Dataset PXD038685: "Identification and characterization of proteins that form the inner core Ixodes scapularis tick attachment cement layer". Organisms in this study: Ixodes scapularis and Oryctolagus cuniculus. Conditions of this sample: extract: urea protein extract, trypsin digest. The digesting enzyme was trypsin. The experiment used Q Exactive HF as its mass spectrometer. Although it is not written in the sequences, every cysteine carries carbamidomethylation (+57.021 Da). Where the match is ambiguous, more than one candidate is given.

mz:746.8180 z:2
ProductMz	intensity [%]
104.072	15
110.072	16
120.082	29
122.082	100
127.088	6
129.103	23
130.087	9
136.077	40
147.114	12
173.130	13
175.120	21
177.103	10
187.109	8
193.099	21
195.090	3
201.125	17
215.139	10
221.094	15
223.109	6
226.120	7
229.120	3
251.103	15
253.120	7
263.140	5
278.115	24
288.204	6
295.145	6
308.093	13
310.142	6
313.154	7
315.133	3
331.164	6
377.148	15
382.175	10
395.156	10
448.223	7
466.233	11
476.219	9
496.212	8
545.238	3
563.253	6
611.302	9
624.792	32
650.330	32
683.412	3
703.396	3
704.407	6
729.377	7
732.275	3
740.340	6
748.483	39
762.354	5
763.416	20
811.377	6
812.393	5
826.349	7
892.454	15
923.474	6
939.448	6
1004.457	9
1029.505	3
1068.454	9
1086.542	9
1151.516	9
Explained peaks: 147.114 -> y1, 496.212 -> y4, 826.349 -> y7, 1068.454 -> y11, 221.094 -> b2, 278.115 -> b3, 129.103 -> y1-18, 130.087 -> y1-17, 762.354 -> y7-64, 1004.457 -> y11-64, 193.099 -> a2, 120.082 -> imm(F), 136.077 -> imm(Y)
Putative peptide: GYGFGGGAGCLSM(+15.99)DK, probability 0.90
Calculated mass: 1491.6123 Da
Mass error: +6.2 ppm
Explained intensity: 26%
Backbone bonds with an ion: 6 of 14
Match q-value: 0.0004
Neutral mass: 1491.621 Da
Order taken from the database: G1-Y2, G5-A8, G9-L11, S12-D14
Another precursor seems to contribute: ELPPDQAEYCIR/2 at m/z 745.86, with 175.120 -> y1, 288.204 -> y2, 611.302 -> y4, 740.340 -> y5, 811.377 -> y6, 939.448 -> y7, 1151.516 -> y9